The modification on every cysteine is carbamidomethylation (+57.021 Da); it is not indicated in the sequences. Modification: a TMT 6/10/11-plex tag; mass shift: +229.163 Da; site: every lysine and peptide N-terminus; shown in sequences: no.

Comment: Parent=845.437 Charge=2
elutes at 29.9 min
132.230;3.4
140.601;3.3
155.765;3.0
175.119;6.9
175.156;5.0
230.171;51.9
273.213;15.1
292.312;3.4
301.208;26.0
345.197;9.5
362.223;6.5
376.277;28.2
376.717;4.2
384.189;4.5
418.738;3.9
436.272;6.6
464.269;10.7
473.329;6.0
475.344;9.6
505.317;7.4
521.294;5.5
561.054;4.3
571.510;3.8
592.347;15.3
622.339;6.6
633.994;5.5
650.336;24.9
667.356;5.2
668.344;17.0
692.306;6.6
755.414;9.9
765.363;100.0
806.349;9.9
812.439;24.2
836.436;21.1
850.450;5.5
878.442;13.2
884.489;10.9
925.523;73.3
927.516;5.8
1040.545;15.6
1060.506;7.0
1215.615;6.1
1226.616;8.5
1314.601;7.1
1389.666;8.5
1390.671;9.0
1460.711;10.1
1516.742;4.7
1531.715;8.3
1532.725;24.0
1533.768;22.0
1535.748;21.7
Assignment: AYGEN(+0.98)IGYSEK, confident
Modified residues: deamidation on N5 | Molecular formula: C70[13C]8H118N14[15N]2O25 | Theoretical neutral mass: 1688.8663 Da | Share of listed intensity explained: 67% | Bond coverage: 10 of 10 | Measured neutral mass: 1688.859 Da | Order not fixed by the main ion series: none
Interpreted peaks: whole tag (230.171) | a1+ (273.213) | b1+ (301.208) | y1+ (376.277) | a2+ (436.272) | b2+ (464.269) | y2+ (505.317) | b3+ (521.294) | y3+ (592.347) | a4+ (622.339) | b4+ (650.336) | y4+ (755.414) | b5+ (765.363) | y5+ (812.439) | parent-H2O++ (836.436) | a6+ (850.450) | b6+ (878.442) | y6+ (925.523) | y7+ (1040.545) | y9+ (1226.616) | b10+ (1314.601) | y10+ (1389.666) | y10+ isotope (1390.671)

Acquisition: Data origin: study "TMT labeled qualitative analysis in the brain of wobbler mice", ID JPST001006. Species of origin: Mus musculus. Experimental condition: material: brain; tmt mix: wobbler and wild type; fraction: 5. The proteins had been digested by trypsin. The data come from Q Exactive.